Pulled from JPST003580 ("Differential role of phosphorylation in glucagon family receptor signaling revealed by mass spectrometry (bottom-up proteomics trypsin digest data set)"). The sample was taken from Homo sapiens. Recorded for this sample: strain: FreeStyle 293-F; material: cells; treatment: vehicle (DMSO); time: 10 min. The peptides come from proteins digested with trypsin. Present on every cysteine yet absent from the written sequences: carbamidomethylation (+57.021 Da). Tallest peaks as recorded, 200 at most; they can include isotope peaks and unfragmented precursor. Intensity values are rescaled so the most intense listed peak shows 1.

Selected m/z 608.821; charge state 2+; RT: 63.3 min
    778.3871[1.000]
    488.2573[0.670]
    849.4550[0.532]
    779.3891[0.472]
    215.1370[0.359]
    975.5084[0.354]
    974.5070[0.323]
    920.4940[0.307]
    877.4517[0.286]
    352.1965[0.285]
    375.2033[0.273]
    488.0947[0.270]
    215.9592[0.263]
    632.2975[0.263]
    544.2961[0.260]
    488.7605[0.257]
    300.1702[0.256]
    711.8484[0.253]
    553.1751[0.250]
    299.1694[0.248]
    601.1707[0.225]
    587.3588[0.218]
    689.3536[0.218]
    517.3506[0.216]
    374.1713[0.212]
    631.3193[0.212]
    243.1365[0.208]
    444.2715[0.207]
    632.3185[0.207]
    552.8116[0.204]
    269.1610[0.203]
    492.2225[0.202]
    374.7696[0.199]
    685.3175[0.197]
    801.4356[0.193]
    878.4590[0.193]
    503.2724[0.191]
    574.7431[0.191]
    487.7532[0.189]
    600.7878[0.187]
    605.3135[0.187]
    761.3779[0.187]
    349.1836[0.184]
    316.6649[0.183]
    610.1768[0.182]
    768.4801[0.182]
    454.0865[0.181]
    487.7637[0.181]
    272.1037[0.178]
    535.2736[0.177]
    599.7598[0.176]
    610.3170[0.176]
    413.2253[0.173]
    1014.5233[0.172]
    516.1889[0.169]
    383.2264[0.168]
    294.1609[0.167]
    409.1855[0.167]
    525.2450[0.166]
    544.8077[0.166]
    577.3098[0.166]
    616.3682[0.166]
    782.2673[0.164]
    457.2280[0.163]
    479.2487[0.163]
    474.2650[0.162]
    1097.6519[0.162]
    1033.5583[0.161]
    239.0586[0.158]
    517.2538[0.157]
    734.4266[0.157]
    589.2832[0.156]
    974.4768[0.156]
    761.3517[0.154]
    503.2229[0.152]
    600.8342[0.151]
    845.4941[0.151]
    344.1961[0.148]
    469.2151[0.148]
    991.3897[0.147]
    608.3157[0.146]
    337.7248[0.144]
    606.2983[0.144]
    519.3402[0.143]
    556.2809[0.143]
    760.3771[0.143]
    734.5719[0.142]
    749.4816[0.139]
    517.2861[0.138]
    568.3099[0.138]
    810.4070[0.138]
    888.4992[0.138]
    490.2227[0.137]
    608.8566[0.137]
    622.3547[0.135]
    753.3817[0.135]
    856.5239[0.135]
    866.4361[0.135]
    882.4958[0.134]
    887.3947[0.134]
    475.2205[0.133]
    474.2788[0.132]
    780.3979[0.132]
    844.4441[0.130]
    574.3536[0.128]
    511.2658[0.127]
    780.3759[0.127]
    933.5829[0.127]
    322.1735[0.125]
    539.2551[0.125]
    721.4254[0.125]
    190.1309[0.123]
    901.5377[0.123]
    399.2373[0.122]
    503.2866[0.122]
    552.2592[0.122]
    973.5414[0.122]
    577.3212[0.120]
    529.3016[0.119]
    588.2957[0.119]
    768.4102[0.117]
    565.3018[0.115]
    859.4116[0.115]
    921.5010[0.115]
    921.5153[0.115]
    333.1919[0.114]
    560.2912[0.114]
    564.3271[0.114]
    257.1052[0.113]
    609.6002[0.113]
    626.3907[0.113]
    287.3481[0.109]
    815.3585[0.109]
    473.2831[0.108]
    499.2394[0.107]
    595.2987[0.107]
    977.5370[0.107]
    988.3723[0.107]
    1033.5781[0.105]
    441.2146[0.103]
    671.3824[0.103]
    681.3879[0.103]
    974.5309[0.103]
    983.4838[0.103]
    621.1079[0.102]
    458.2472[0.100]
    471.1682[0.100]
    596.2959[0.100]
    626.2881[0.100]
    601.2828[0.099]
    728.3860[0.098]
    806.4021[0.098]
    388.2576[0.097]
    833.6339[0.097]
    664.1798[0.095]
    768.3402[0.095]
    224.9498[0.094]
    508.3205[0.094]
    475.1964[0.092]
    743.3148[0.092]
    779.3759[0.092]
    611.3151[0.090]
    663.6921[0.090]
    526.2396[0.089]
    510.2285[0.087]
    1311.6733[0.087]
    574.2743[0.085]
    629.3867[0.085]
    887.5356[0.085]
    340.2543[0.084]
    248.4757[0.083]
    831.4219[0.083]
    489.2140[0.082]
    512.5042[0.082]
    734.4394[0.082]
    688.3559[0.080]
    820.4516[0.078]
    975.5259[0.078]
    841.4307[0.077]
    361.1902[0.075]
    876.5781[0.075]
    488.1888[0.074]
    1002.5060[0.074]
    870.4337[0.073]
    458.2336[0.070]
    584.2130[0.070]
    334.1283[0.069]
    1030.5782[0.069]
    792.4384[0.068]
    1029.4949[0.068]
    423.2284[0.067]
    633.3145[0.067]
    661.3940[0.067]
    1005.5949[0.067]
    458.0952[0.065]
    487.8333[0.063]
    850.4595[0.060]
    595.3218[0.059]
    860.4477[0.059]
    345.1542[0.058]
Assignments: 778.3871 [y(6)], 779.3891 [y(6) isotope], 215.1370 [a(2)], 975.5084 [y(8) isotope], 974.5070 [y(8)], 877.4517 [y(7)], 352.1965 [y(3)-H2O], 544.2961 [y(9)++], 631.3193 [y(5)], 243.1365 [b(2)], 269.1610 [y(2)], 878.4590 [y(7) isotope], 487.7532 [y(8)++], 409.1855 [internal FNF], 479.2487 [y(8)-NH3++], 761.3517 [y(6)-NH3], 344.1961 [internal PVF], 760.3771 [y(6)-H2O], 517.2861 [y(4)], 568.3099 [b(5)-H2O], 780.3979 [y(6) 2nd isotope], 322.1735 [b(3)-H2O]
Ranking:
#1 EIPVFNFTIH: 0.99
Elemental formula: C59H85N13O15; Matched intensity: 19%; Protein match: TRAF-type zinc finger domain-containing protein 1 (TRAFD1, O14545); Residues: 19-28; Taxon: Homo sapiens; Observed mass: 1215.627 Da; Specificity: one end was not made by the enzyme